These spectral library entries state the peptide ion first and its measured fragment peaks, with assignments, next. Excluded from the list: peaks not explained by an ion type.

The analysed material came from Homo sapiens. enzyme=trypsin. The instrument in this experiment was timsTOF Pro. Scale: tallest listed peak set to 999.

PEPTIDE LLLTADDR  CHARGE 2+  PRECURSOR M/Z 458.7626
227.177 ... 29 b2; 273.122 ... 40 y2-NH3; 290.147 ... 260 y2; 388.150 ... 46 y3-NH3; 403.149 ... 21 internal TADD; 405.175 ... 76 y3; 476.213 ... 251 y4; 559.247 ... 32 y5-H2O;
577.259 ... 768 y5; 672.333 ... 116 y6-H2O; 690.342 ... 999 y6; 785.413 ... 56 y7-H2O; 803.429 ... 286 y7
Assignment confidence: 0.99

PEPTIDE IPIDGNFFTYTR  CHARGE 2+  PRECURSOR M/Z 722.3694
326.171 ... 125 internal PID; 383.191 ... 43 internal PIDG; 422.203 ... 46 y3-NH3; 540.285 ... 48 y4; 656.819 ... 61 y11-H2O 2+; 665.827 ... 999 y11 2+; 687.347 ... 218 y5; 713.862 ... 77 p-NH3 2+;
834.411 ... 111 y6; 948.457 ... 54 y7; 1005.483 ... 238 y8; 1120.502 ... 369 y9; 1233.586 ... 312 y10; 1330.626 ... 53 y11
Assignment confidence: 0.99

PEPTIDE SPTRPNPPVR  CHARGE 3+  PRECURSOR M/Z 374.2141
274.189 ... 283 y2; 355.210 ... 111 internal PTR; 371.241 ... 126 y3; 409.735 ... 106 y7-NH3 2+; 451.271 ... 147 y4-NH3; 468.289 ... 170 y4; 468.773 ... 544 y8 2+; 469.254 ... 158 internal TRPN;
469.274 ... 618 y8 2+ iso1; 517.305 ... 709 y9 2+; 521.290 ... 87 b5-H2O; 566.307 ... 446 internal PTRPN; 582.343 ... 354 y5; 625.345 ... 211 a6; 636.307 ... 79 b6-NH3; 653.345 ... 246 b6;
679.390 ... 999 y6; 818.459 ... 103 y7-NH3
Assignment confidence: 0.99

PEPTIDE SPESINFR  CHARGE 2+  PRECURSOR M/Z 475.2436
296.126 ... 34 b3-H2O; 314.134 ... 31 b3; 322.186 ... 57 y2; 383.160 ... 70 b4-H2O; 401.162 ... 25 b4; 419.203 ... 20 y3-NH3; 431.725 ... 227 y7 2+; 436.233 ... 131 y3;
549.315 ... 239 y4; 618.339 ... 34 y5-H2O; 619.321 ... 41 y5-NH3; 636.348 ... 953 y5; 747.382 ... 193 y6-H2O; 765.389 ... 999 y6; 775.363 ... 34 b7; 862.440 ... 129 y7
Assignment confidence: 0.99

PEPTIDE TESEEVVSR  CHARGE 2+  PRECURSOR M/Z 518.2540
318.129 ... 68 b3; 346.126 ... 31 internal ESE; 361.223 ... 140 y3; 394.202 ... 36 y7-H2O 2+; 429.162 ... 34 b4-H2O; 460.289 ... 423 y4; 509.252 ... 78 p-H2O 2+; 571.321 ... 38 y5-H2O;
589.329 ... 372 y5; 700.359 ... 59 y6-H2O; 701.341 ... 34 y6-NH3; 718.372 ... 213 y6; 787.395 ... 201 y7-H2O; 805.406 ... 999 y7; 916.447 ... 81 y8-H2O; 934.455 ... 149 y8
Assignment confidence: 0.99

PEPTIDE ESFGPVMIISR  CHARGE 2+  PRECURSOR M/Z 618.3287
375.241 ... 477 y3; 403.156 ... 151 b4-H2O; 441.256 ... 168 internal PVMI; 488.323 ... 882 y4; 554.340 ... 306 internal PVMII; 599.283 ... 214 b6-H2O; 601.347 ... 457 y5-H2O; 718.427 ... 231 y6;
815.482 ... 802 y7; 861.428 ... 166 b8; 872.500 ... 999 y8; 1019.568 ... 354 y9
Assignment confidence: 0.99